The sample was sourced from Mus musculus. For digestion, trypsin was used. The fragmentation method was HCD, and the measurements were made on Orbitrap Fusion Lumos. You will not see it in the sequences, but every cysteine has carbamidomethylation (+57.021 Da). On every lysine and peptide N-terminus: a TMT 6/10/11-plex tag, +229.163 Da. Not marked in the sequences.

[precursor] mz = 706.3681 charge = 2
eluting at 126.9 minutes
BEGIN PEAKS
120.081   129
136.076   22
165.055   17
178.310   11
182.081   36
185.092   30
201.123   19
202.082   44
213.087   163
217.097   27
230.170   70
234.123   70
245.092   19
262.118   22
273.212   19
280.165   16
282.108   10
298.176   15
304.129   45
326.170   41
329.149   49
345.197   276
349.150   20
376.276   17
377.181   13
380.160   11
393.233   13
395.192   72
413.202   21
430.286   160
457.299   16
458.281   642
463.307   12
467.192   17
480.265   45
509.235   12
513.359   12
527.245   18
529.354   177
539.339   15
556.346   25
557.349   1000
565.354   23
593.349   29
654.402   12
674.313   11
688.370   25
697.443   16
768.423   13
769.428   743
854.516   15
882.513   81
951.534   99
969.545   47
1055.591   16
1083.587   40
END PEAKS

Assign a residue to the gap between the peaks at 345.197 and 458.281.
Peak-to-peak difference 113.084; matches leucine or isoleucine (L/I), residue mass 113.084.

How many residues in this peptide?
Number of residues: 10.

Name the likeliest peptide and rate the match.
DLVPDLSNFY - almost certain

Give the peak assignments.
y1	182.081
y2	329.149
b1	345.197
b2	458.281
b3	557.349
b4	654.402
b5	769.428
b6	882.513
b7	969.545
b8	1083.587
b3-H2O	539.339
b7-H2O	951.534
a2	430.286
a3	529.354
a6	854.516
a8	1055.591
internal PD-CO	185.092
internal LS	201.123
internal SN	202.082
internal PD	213.087
internal NF-CO	234.123
internal NF	262.118
internal PDL	326.170
internal SNF	349.150
internal PDLS	413.202
internal PDLSN	527.245
internal PDLSNF	674.313
immonium F	120.081
immonium Y	136.076
intact tag	230.170

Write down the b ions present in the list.
b1, b2, b3, b4, b5, b6, b7 and b8.

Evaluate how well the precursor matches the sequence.
Compared with the calculated m/z (706.3690), the error amounts to -1.2 ppm.

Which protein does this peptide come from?
Succinate dehydrogenase [ubiquinone] iron-sulfur subunit, mitochondrial (Sdhb, Q9CQA3), residues 140 to 149.